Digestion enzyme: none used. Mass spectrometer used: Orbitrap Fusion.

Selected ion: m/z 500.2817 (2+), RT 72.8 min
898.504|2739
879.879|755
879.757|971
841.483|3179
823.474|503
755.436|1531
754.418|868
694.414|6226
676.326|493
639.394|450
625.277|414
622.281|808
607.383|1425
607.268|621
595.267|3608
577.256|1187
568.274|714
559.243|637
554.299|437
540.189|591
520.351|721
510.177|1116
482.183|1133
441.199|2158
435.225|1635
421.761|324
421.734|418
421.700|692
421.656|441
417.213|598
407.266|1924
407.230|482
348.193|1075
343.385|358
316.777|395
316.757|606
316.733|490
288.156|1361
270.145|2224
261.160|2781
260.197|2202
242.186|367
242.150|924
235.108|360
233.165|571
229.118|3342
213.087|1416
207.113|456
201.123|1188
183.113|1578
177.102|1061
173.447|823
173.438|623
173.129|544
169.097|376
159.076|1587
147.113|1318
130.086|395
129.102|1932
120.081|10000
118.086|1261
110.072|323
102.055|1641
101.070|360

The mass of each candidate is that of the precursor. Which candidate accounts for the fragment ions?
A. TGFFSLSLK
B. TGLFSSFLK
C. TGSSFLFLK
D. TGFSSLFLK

(D)
How many b and y ions match? 6 for A, 6 for B, 7 for C and 9 for D.

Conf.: high
Peaks accounted for: F immonium at 120.081, y6 at 694.414, y7 at 841.483, y8 at 898.504, SSL-H2O internal at 270.145, y2 at 260.197, y1-H2O at 129.102, y3 at 407.266, FSSL internal at 435.225, b2 at 159.076, y5 at 607.383, SSL internal at 288.156, y1 at 147.113, SLF internal at 348.193, y4 at 520.351, y7-H2O at 823.474, y1-NH3 at 130.086, y2-H2O at 242.186